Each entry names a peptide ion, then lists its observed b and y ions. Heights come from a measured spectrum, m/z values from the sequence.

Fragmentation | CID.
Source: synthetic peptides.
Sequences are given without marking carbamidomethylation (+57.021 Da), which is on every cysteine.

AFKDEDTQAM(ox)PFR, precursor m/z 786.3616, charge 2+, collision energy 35
322.187 ... 2 = y2 | 347.208 ... 4 = b3
353.656 ... 1 = b6++ | 383.189 ... 1 = y6++
404.180 ... 1 = b7++ | 419.240 ... 74 = y3
462.235 ... 21 = b4 | 468.209 ... 1 = b8++
503.727 ... 3 = b9++ | 566.276 ... 26 = y4
577.245 ... 1 = b10++ | 591.277 ... 15 = b5
613.261 ... 1 = y10++ | 625.772 ... 1 = b11++
637.313 ... 35 = y5 | 677.309 ... 100 = y11++
699.306 ... 2 = b12++ | 706.304 ... 62 = b6
765.371 ... 21 = y6 | 807.352 ... 7 = b7
866.419 ... 76 = y7 | 935.411 ... 19 = b8
981.446 ... 36 = y8 | 1006.448 ... 17 = b9
1110.488 ... 34 = y9 | 1153.483 ... 39 = b10
1225.515 ... 64 = y10 | 1250.536 ... 1 = b11
1353.610 ... 6 = y11 | 1397.604 ... 8 = b12
1500.679 ... 1 = y12

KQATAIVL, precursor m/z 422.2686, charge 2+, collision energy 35
132.102 ... 20 = y1 | 215.126 ... 1 = b4++
231.170 ... 28 = y2 | 257.161 ... 1 = b2
307.187 ... 2 = b6++ | 328.198 ... 1 = b3
344.254 ... 3 = y3 | 356.721 ... 81 = b7++
415.292 ... 1 = y4 | 429.246 ... 1 = b4
500.283 ... 3 = b5 | 516.339 ... 1 = y5
587.376 ... 1 = y6 | 613.367 ... 52 = b6
712.435 ... 100 = b7 | 715.435 ... 1 = y7

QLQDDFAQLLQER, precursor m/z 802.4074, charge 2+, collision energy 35
242.150 ... 3 = b2 | 304.162 ... 24 = y2
370.208 ... 5 = b3 | 393.727 ... 1 = y6++
429.246 ... 1 = y7++ | 432.220 ... 94 = y3
485.235 ... 4 = b4 | 502.780 ... 1 = y8++
545.304 ... 100 = y4 | 560.293 ... 4 = y9++
600.262 ... 8 = b5 | 658.388 ... 99 = y5
681.836 ... 19 = y11++ | 738.378 ... 8 = y12++
747.331 ... 10 = b6 | 786.447 ... 76 = y6
818.368 ... 10 = b7 | 857.484 ... 82 = y7
946.427 ... 16 = b8 | 1004.552 ... 48 = y8
1059.510 ... 20 = b9 | 1119.579 ... 30 = y9
1172.595 ... 28 = b10 | 1234.606 ... 33 = y10
1300.653 ... 10 = b11 | 1362.665 ... 25 = y11
1429.696 ... 5 = b12 | 1475.749 ... 1 = y12

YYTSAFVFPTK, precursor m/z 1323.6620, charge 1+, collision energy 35
428.182 ... 11 = b3 | 492.282 ... 100 = y4
515.214 ... 2 = b4 | 586.251 ... 5 = b5
591.350 ... 37 = y5 | 733.319 ... 20 = b6
738.419 ... 33 = y6 | 809.456 ... 14 = y7
832.388 ... 34 = b7 | 896.488 ... 24 = y8
979.456 ... 47 = b8 | 997.535 ... 24 = y9
1076.509 ... 3 = b9 | 1160.599 ... 5 = y10
1177.556 ... 3 = b10

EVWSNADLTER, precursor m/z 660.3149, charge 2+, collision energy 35
229.118 ... 5 = b2 | 304.162 ... 10 = y2
317.164 ... 1 = y5++ | 352.682 ... 1 = y6++
405.209 ... 39 = y3 | 409.704 ... 1 = y7++
415.198 ... 5 = b3 | 453.220 ... 1 = y8++
502.230 ... 5 = b4 | 518.293 ... 16 = y4
546.259 ... 100 = y9++ | 595.794 ... 2 = y10++
616.273 ... 3 = b5 | 633.320 ... 51 = y5
687.310 ... 7 = b6 | 704.357 ... 35 = y6
802.337 ... 4 = b7 | 818.400 ... 32 = y7
905.432 ... 51 = y8 | 915.421 ... 7 = b8
1016.468 ... 2 = b9 | 1091.512 ... 30 = y9
1145.511 ... 1 = b10 | 1190.580 ... 1 = y10

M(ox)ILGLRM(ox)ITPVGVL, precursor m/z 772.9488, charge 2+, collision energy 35
231.170 ... 1 = y2 | 261.127 ... 1 = b2
288.192 ... 1 = y3 | 374.211 ... 1 = b3
387.260 ... 1 = y4 | 424.230 ... 1 = b7++
431.232 ... 1 = b4 | 480.772 ... 1 = b8++
484.313 ... 29 = y5 | 501.294 ... 1 = y9++
531.296 ... 2 = b9++ | 544.316 ... 1 = b5
557.836 ... 1 = y10++ | 579.822 ... 3 = b10++
585.361 ... 11 = y6 | 586.347 ... 2 = y11++
629.357 ... 16 = b11++ | 642.889 ... 1 = y12++
657.867 ... 22 = b12++ | 698.445 ... 8 = y7
700.417 ... 2 = b6 | 707.401 ... 100 = b13++
845.480 ... 1 = y8 | 847.453 ... 1 = b7
960.537 ... 16 = b8 | 1001.581 ... 2 = y9
1061.585 ... 55 = b9 | 1114.665 ... 1 = y10
1158.637 ... 1 = b10 | 1171.687 ... 3 = y11
1257.706 ... 5 = b11 | 1284.771 ... 1 = y12
1314.727 ... 2 = b12 | 1413.796 ... 1 = b13

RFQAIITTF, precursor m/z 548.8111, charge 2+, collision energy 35
166.086 ... 11 = y1 | 252.140 ... 1 = b4++
267.134 ... 30 = y2 | 304.177 ... 1 = b2
308.682 ... 1 = b5++ | 365.224 ... 3 = b6++
368.182 ... 50 = y3 | 415.748 ... 6 = b7++
432.235 ... 3 = b3 | 466.272 ... 39 = b8++
481.266 ... 55 = y4 | 503.272 ... 4 = b4
594.350 ... 3 = y5 | 616.357 ... 77 = b5
665.387 ... 2 = y6 | 729.441 ... 100 = b6
793.445 ... 1 = y7 | 830.488 ... 35 = b7
931.536 ... 27 = b8 | 940.514 ... 1 = y8